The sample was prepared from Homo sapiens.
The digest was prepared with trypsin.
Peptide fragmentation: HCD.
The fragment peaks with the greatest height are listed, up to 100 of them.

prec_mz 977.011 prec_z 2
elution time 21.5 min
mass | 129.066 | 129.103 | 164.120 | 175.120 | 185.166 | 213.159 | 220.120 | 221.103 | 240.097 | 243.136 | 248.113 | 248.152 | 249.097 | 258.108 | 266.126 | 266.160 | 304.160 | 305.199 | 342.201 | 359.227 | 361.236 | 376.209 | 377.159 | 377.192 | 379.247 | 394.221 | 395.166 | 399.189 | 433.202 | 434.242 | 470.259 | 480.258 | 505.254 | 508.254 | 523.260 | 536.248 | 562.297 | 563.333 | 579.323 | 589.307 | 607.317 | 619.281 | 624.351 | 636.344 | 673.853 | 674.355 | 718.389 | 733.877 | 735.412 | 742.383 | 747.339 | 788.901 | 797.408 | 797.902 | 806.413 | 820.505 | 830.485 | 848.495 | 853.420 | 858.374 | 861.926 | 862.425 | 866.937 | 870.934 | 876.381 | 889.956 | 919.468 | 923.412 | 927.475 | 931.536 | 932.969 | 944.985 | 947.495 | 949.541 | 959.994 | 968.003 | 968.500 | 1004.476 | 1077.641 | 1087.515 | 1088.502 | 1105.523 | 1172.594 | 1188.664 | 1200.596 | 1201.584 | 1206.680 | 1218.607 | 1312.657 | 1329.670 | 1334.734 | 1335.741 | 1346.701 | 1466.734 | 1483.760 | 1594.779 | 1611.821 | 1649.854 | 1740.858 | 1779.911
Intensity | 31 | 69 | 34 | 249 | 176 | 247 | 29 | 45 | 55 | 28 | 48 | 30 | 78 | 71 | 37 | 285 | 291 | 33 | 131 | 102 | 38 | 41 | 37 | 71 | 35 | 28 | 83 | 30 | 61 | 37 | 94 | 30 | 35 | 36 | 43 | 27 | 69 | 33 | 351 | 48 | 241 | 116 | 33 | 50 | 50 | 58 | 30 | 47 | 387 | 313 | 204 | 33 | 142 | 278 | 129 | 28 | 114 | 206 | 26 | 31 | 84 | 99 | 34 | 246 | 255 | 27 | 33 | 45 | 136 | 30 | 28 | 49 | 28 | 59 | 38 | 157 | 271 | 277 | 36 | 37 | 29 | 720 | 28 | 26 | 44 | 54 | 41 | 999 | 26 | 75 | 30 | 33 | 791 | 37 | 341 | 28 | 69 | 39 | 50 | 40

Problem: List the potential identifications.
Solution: VLEQHKLTKEQWEER
Chance of being right: 99%

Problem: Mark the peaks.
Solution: 175.120 y1, 185.166 a2, 213.159 b2, 240.097 EQ-H2O internal, 258.108 EQ internal, 266.126 QH internal, 266.160 HK internal, 304.160 y2, 342.201 b3, 377.159 EQH-H2O internal, 379.247 HKL internal, 394.221 QHK internal, 395.166 EQH internal, 433.202 y3, 470.259 b4, 523.260 EQHK internal, 579.323 a5, 589.307 b5-H2O, 607.317 b5, 619.281 y4, 673.853 y10^2, 674.355 y10^2 M+1, 718.389 b6-NH3, 733.877 y11-NH3^2, 735.412 b6, 742.383 y11^2, 747.339 y5, 797.408 y12-H2O^2, 797.902 y12-NH3^2, 806.413 y12^2, 820.505 a7, 830.485 b7-H2O, 848.495 b7, 858.374 y6-H2O, 861.926 y13-H2O^2, 862.425 y13-NH3^2, 870.934 y13^2, 876.381 y6, 889.956 b14^2, 927.475 y14^2, 931.536 b8-H2O, 949.541 b8, 968.003 precursor-H2O^2, 968.500 precursor-NH3^2, 1004.476 y7, 1077.641 b9, 1087.515 y8-H2O, 1088.502 y8-NH3, 1105.523 y8, 1188.664 b10-H2O, 1200.596 y9-H2O, 1201.584 y9-NH3, 1206.680 b10, 1218.607 y9, 1329.670 y10-NH3, 1334.734 b11, 1335.741 b11 M+1, 1346.701 y10, 1466.734 y11-NH3, 1483.760 y11, 1594.779 y12-NH3, 1611.821 y12, 1649.854 b13, 1740.858 y13

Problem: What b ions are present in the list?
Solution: b2, b3, b4, b5, b6, b7, b8, b9, b10, b11, b13 and b14.

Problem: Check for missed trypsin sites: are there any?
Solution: 2, C-terminal to K6 and K9.

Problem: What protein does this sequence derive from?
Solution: Radixin (RDX, P35241), residues 157 to 171.